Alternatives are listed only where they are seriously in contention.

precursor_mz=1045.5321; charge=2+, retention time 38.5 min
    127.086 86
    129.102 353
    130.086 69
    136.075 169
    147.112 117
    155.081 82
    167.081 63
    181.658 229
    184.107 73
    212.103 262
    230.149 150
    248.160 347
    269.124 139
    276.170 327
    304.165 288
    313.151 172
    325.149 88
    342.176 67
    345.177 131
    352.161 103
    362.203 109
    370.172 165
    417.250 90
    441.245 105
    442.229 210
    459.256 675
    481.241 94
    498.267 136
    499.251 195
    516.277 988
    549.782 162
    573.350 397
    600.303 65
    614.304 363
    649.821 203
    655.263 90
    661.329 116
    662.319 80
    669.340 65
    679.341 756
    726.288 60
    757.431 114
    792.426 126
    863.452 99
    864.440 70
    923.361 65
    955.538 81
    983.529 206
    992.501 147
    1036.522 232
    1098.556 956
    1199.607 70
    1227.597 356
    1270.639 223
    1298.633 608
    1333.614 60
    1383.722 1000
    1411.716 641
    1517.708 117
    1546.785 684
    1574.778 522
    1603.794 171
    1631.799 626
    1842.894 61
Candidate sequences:
1. (cam)-VFLRPSPEDEAIYGPNTK - moderate
Precursor neutral mass: 2089.050 Da
Annotation:
m/z 127.086: internal GP-CO
m/z 129.102: a1
m/z 130.086: y1-NH3
m/z 136.075: imm(Y)
m/z 147.112: y1
m/z 155.081: internal GP
m/z 184.107: internal PN-CO
m/z 212.103: internal PN
m/z 230.149: y2-H2O
m/z 248.160: y2
m/z 269.124: internal GPN
m/z 276.170: a2
m/z 304.165: b2
m/z 313.151: internal PNT
m/z 345.177: y3-NH3
m/z 362.203: y3
m/z 370.172: internal GPNT
m/z 417.250: b3
m/z 441.245: y4-H2O
m/z 442.229: y4-NH3
m/z 459.256: y4
m/z 498.267: y5-H2O
m/z 499.251: y5-NH3
m/z 516.277: y5
m/z 549.782: b9++
m/z 573.350: b4
m/z 614.304: b10++
m/z 649.821: b11++
m/z 661.329: y6-H2O
m/z 662.319: y6-NH3
m/z 679.341: y6
m/z 757.431: b6
m/z 792.426: y7
m/z 863.452: y8
m/z 955.538: a8
m/z 983.529: b8
m/z 992.501: y9
m/z 1036.522: parent-H2O++
m/z 1098.556: b9
m/z 1199.607: a10
m/z 1227.597: b10
m/z 1270.639: a11
m/z 1298.633: b11
m/z 1333.614: y12
m/z 1383.722: a12
m/z 1411.716: b12
m/z 1517.708: y14
m/z 1546.785: a13
m/z 1574.778: b13
m/z 1631.799: b14
m/z 1842.894: b16

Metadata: The sample is from Mus musculus. Sample conditions: material: keratinocytes; genotype: Cre-inducible TurboID-MAP3K1 transgenic. The peptides result from digestion with trypsin. Fragmentation by HCD; spectra measured on Orbitrap Eclipse.